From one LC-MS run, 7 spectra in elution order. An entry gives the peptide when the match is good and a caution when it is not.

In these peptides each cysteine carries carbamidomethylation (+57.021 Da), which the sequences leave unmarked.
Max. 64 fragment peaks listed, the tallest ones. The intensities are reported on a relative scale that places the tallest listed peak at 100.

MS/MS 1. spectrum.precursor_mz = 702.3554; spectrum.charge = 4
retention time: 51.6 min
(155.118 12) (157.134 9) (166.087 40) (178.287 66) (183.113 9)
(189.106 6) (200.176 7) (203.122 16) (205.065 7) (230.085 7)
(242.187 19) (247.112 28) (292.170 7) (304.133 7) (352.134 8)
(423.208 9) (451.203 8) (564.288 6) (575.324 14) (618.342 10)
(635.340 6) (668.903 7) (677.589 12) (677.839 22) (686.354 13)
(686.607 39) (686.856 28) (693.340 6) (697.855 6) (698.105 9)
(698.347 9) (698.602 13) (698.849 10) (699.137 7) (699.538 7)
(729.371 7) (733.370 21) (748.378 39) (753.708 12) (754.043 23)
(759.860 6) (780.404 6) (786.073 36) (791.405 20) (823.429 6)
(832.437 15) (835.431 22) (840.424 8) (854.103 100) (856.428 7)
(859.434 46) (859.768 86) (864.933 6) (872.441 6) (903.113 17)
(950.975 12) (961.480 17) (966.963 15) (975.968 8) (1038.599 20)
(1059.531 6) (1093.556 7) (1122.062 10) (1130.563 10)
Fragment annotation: {"b2-CH4SO+": 183.113, "b2+": 247.112, "b3+": 304.133, "internal M[+15.9949]GF": 352.134, "a4+": 423.208, "b4+": 451.203, "b5+": 564.288, "y5+": 618.342, "y25++++": 677.589, "y25++++ isotope": 677.839, "prec-CH4SO++++": 686.354, "prec-CH4SO++++ isotope": 686.607, "prec-CH4SO++++ 2nd isotope": 686.856, "prec-H2O++++": 697.855, "prec-NH3++++": 698.105, "y20+++": 729.371, "y6+": 733.370, "y21+++": 748.378, "b22+++": 754.043, "y22+++": 786.073, "y7+": 832.437, "y15++": 835.431, "y24+++": 854.103, "y25+++": 903.113, "y8+": 961.480, "y20++": 1093.556, "y21++": 1122.062, "b22++": 1130.563}
Interpretation: VM[+15.9949]GFIGGTSDRPAPISDKEVDAIMNR[+14.0157], probability 0.30; alternatively VM[+15.9949]GFIGGTSDRPAPISDKEVD[+14.0157]AIMNR, probability 0.05
Localization is not certain.

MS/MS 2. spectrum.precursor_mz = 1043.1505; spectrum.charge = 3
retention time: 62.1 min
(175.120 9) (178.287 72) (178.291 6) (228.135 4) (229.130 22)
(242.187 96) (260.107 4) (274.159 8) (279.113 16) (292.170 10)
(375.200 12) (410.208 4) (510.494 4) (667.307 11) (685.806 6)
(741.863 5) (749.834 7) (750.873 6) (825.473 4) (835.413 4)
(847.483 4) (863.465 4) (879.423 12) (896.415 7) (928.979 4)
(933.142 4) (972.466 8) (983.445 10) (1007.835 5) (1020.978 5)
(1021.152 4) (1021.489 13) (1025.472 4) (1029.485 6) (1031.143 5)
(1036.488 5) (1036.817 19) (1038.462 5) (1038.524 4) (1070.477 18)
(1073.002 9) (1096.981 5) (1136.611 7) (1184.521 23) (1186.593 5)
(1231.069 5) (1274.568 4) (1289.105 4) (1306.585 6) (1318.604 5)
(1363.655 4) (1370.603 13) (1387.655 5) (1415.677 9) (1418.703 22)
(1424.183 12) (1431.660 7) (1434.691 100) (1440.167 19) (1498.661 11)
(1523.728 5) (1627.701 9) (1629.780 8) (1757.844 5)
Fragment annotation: nothing assigned
Interpretation: none found

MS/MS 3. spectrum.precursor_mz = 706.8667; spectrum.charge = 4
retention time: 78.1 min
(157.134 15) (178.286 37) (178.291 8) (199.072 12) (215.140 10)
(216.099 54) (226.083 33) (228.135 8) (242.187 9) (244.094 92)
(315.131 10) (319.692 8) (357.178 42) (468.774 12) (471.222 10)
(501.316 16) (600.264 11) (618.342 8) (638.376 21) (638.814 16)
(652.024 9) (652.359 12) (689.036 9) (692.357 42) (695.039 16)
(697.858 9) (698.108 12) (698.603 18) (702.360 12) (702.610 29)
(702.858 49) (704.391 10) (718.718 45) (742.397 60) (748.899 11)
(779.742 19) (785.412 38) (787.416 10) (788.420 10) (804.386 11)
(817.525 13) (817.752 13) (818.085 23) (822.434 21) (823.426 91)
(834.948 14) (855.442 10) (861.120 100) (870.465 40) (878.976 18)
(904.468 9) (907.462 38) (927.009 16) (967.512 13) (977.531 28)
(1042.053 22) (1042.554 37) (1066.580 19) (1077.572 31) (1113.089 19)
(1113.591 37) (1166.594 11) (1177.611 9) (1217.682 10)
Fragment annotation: {"internal TL": 215.140, "a2+": 216.099, "b2-H2O+": 226.083, "internal LN": 228.135, "internal LK": 242.187, "b2+": 244.094, "internal NEA": 315.131, "y5++": 319.692, "b3+": 357.178, "y8++": 468.774, "b4+": 471.222, "y4+": 501.316, "b5+": 600.264, "y16+++": 618.342, "y5+": 638.376, "y17+++": 652.024, "y17+++ isotope": 652.359, "y18+++": 695.039, "prec-H2O++++": 702.360, "prec-NH3++++": 702.610, "prec-NH3++++ isotope": 702.858, "y12++": 704.391, "y19+++": 718.718, "y20+++": 742.397, "y21+++": 785.412, "y22+++": 823.426, "y14++": 834.948, "y23+++": 861.120, "y15++": 870.465, "y16++": 927.009, "y17++": 977.531, "y18++": 1042.053, "y18++ isotope": 1042.554, "y19++": 1077.572, "y20++": 1113.089, "y20++ isotope": 1113.591, "y10+": 1166.594, "y21++": 1177.611}
Interpretation: NELNEAAETLANFLKDDANIHAIQR[+14.0157], probability 0.85
Error: +8.0 ppm
Species: Escherichia coli
Order not shown by the fragments: N1-E2, N12-F13, L14-K15, A18-I20, A22-R25

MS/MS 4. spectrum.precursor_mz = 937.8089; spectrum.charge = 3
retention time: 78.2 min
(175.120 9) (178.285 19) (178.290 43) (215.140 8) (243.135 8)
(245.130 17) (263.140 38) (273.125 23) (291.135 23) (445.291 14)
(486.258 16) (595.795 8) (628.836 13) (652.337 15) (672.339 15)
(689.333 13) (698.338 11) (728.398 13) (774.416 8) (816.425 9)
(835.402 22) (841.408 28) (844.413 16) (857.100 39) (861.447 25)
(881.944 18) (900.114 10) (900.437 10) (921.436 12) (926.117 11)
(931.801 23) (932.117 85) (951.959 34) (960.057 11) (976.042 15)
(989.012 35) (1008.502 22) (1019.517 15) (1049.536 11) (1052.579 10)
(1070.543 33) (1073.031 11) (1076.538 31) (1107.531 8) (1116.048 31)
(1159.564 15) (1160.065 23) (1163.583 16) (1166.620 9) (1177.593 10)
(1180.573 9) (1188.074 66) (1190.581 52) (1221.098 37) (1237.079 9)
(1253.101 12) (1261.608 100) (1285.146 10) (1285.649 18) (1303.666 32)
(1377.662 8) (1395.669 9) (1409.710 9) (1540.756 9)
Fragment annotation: {"a2+": 215.140, "b2+": 243.135, "y4+": 445.291, "b4+": 486.258, "y12++": 595.795, "y13++": 652.337, "b5+": 672.339, "b11-H2O++": 689.333, "b11++": 698.338, "y7+": 774.416, "y16++": 816.425, "b6+": 835.402, "y8-NH3+": 844.413, "y23+++": 857.100, "y8+": 861.447, "y17++": 881.944, "y24+++": 900.114, "prec-H2O+++": 931.801, "y19++": 989.012, "y10+": 1019.517, "b8+": 1049.536, "y20++": 1070.543, "y11+": 1076.538, "y21++": 1163.583, "b9+": 1180.573, "y12+": 1190.581, "y22++": 1221.098, "y23++": 1285.146, "y13-H2O+": 1285.649, "y13+": 1303.666, "b11-H2O+": 1377.662, "b11+": 1395.669}
Interpretation: IEKDWYTLMNTIINGSASE[+14.0157]ADAARK, probability 0.60; alternatively IEKDWYTLMNTIINGSASEAD[+14.0157]AARK, probability 0.25
Localization is not certain.
Species: Escherichia coli

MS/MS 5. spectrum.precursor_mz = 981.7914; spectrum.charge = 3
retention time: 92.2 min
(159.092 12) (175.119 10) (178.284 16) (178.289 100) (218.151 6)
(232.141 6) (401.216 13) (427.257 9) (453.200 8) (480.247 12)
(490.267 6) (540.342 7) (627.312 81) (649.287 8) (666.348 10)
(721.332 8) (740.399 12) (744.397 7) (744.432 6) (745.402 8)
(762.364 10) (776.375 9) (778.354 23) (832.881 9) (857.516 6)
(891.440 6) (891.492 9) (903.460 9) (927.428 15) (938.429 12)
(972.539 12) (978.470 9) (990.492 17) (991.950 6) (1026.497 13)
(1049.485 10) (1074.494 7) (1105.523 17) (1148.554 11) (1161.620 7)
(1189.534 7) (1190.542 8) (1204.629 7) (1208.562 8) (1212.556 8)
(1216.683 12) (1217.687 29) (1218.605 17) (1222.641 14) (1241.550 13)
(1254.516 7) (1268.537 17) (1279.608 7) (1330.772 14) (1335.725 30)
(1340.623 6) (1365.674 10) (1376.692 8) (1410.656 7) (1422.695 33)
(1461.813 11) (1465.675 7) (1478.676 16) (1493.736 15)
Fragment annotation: {"imm W": 159.092, "y1+": 175.119, "y2+": 232.141, "y7+": 721.332, "y8+": 778.354, "y9+": 891.440, "y10+": 978.470, "y12-H2O+": 1190.542, "y12+": 1208.562, "b11+": 1268.537, "y13+": 1279.608, "y14+": 1465.675, "b13+": 1478.676}
Interpretation: TPE[+14.0157]YDELFSGDPIWATESIGGM[+15.9949]GLDGR, probability 0.15; alternatively TPEYDE[+14.0157]LFSGDPIWATESIGGM[+15.9949]GLDGR, probability 0.15; alternatively TPEYDELFSGD[+14.0157]PIWATESIGGM[+15.9949]GLDGR, probability 0.05; alternatively TPEYD[+14.0157]ELFSGDPIWATESIGGM[+15.9949]GLDGR, probability 0.05
Localization is not certain.

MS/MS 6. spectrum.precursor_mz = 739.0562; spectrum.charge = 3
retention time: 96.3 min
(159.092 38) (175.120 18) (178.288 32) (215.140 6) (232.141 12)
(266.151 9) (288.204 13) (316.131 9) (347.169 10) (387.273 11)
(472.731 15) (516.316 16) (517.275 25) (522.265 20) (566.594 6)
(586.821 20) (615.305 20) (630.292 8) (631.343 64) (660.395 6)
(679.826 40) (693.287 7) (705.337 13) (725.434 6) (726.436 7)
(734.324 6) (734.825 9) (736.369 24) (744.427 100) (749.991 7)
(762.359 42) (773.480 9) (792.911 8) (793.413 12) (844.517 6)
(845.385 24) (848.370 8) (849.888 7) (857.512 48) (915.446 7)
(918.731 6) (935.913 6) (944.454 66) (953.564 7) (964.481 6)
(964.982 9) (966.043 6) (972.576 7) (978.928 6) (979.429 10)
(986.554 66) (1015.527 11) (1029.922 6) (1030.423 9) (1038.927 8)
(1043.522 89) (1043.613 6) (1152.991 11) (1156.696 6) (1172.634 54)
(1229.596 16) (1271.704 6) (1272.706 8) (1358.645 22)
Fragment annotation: nothing assigned
Interpretation: no peptide assigned

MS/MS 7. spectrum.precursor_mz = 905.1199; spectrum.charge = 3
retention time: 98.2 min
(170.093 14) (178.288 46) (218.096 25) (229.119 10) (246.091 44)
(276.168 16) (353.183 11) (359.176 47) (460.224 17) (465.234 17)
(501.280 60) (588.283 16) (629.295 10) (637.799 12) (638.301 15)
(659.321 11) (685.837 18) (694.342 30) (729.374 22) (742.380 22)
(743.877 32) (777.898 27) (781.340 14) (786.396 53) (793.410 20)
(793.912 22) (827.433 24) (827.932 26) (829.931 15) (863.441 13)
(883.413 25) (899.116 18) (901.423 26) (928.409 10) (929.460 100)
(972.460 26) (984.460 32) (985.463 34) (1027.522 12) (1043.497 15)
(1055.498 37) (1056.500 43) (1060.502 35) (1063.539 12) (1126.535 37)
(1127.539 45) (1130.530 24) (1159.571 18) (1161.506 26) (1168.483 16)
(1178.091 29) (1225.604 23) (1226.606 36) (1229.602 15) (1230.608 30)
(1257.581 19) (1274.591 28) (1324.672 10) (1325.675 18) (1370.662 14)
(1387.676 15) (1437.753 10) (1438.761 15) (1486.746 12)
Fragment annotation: {"b2+": 229.119, "y8++": 465.234, "prec-H2O+++": 899.116, "y8+": 929.460, "y9+": 1060.502, "y10+": 1159.571, "y11+": 1230.608, "b12+": 1257.581, "y12-H2O+": 1325.675, "b13+": 1370.662, "y13-H2O+": 1438.761}
Interpretation: DLLCDPQTSGGLLLAVMPE[+14.0157]AENEVK, probability 0.15; alternatively DLLCDPQTSGGLLLAVMPEAE[+14.0157]NEVK, probability 0.10; alternatively DLLCDPQTSGGLLLAVMPEAENE[+14.0157]VK, probability 0.10
Localization is not certain.

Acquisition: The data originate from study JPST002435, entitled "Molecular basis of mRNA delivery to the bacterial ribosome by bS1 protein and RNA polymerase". The sample derives from Escherichia coli. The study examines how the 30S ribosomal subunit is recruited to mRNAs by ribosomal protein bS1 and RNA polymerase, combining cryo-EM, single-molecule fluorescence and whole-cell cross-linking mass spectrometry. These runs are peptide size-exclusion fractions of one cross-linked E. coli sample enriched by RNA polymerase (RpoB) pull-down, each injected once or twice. Recorded for this sample: fraction: peptide SEC fraction 7. Cleaved with trypsin. Peptides were fragmented with HCD and the spectra were recorded on Orbitrap Fusion Lumos.